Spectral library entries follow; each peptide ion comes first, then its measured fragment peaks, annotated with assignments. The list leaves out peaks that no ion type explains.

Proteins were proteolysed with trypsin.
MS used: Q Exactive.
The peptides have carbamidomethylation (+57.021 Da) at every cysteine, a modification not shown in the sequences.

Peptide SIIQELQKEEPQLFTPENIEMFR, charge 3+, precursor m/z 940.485
101.070   9 [Q immonium];
102.056   3 [E immonium];
120.081   13 [F immonium];
173.129   38 [a2];
175.119   11 [y1];
199.108   3 [internal-TP];
201.123   28 [b2];
209.092   2 [internal-EP-H2O];
226.119   36 [internal-PQ];
227.103   7 [internal-EP];
242.150   18 [internal-IQ];
258.108   8 [internal-QE];
261.160   3 [internal-LF];
296.195   2 [b3-H2O];
305.160   2 [y2-NH3];
314.208   5 [b3];
322.188   3 [y2];
339.203   10 [internal-PQL];
341.146   10 [internal-PEN];
353.181   3 [internal-IQE-H2O];
371.196   11 [internal-IQE];
442.267   3 [b4];
453.226   8 [y3];
553.298   3 [b5-H2O];
571.308   8 [b5];
582.268   5 [y4];
809.399   15 [y6];
938.433   4 [y7];
1018.463   3 [y8-NH3];
1035.494   100 [y8];
1069.582   6 [b9];
1136.542   39 [y9];
1198.643   17 [b10];
1283.612   21 [y10];
1396.679   8 [y11];
1621.790   5 [y13]
Confidence: confident, 99%

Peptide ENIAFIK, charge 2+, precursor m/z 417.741
102.056   24 [a1];
120.081   73 [F immonium];
129.103   57 [y1-H2O];
130.087   63 [y1-NH3];
147.113   100 [y1];
157.134   8 [internal-IA-CO];
185.129   13 [internal-IA];
191.119   21 [internal-AF-CO];
200.140   8 [internal-NI-CO];
216.099   3 [a2];
219.113   32 [internal-AF];
226.083   33 [b2-H2O];
227.066   4 [b2-NH3];
228.135   7 [internal-NI];
233.165   34 [internal-FI-CO];
242.186   7 [y2-H2O];
244.093   13 [b2];
260.198   54 [y2];
261.160   6 [internal-FI];
299.173   6 [internal-NIA];
332.197   19 [internal-IAF];
339.168   16 [b3-H2O];
407.266   38 [y3];
410.204   3 [b4-H2O];
446.242   2 [internal-NIAF];
478.305   48 [y4];
591.385   10 [y5]
Confidence: confident, 99%

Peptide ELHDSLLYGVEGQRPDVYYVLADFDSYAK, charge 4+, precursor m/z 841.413
101.072   2 [Q immonium];
110.072   18 [H immonium];
120.082   22 [F immonium];
129.102   11 [y1-H2O];
130.087   3 [y1-NH3];
136.076   100 [Y immonium];
147.113   11 [y1];
200.140   3 [y2-H2O];
218.150   10 [y2];
235.108   4 [internal-YA];
253.094   3 [internal-HD];
263.104   4 [internal-DF];
263.139   3 [internal-VY];
381.211   2 [y3];
468.247   10 [y4];
495.220   3 [b4];
564.241   3 [b5-H2O];
677.321   4 [b6-H2O];
695.330   8 [b6];
730.341   7 [y6];
790.411   3 [b7-H2O];
808.422   12 [b7];
845.362   8 [y7];
916.406   21 [y8];
1028.512   5 [b9];
1029.485   17 [y9];
1109.538   3 [b19-NH3++];
1118.527   7 [y19++];
1809.880   11 [b16]
Confidence: confident, 99%